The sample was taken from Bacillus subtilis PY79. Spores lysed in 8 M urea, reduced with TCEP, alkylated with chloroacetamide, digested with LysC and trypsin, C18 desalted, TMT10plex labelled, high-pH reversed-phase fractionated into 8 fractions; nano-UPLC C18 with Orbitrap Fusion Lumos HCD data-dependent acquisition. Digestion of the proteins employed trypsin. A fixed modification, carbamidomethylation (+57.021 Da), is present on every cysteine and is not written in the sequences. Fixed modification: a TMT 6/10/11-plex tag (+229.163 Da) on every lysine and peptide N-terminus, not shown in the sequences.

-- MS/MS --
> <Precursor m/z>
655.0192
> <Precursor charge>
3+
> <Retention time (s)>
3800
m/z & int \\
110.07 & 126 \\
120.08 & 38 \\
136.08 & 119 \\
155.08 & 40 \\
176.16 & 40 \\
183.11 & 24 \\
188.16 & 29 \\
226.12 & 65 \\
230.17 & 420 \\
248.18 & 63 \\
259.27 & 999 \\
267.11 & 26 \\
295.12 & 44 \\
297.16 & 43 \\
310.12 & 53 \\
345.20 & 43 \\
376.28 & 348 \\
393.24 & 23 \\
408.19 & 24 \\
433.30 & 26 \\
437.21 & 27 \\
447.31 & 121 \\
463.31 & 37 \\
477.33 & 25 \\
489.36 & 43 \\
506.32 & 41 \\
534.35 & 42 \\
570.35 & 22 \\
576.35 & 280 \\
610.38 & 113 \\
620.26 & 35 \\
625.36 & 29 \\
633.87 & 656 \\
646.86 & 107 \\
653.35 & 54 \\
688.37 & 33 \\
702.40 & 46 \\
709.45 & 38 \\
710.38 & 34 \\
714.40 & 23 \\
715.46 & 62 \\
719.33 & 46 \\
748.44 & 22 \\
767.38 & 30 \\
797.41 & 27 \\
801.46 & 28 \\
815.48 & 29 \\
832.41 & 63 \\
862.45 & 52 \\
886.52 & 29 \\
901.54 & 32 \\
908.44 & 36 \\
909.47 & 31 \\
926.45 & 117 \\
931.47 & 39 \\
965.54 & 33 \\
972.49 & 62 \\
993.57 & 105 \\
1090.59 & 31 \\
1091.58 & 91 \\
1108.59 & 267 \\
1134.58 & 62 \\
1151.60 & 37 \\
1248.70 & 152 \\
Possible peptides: {"DCDVLVHEATFAK": "90%"}
Molecular formula: C81[13C]8H141N19[15N]2O26S
Calculated mass: 1962.0286 Da
Bond coverage: 7 of 12
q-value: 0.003
Precursor neutral mass: 1962.036 Da
Ion assignments:
- whole tag, 230.17
- y1, 376.28
- immonium H, 110.07
- y2, 447.31
- b5, 832.41
- b4, 719.33
- b1, 345.20
- b6, 931.47
- immonium F, 120.08
- b3, 620.26
Another precursor seems to contribute: YIM(ox)GSEVTEVYAK (3+, m/z 655.35): b2 506.32, y3 610.38, b3 653.35, y4 709.45, b4 710.38, b5 797.41, b6 926.45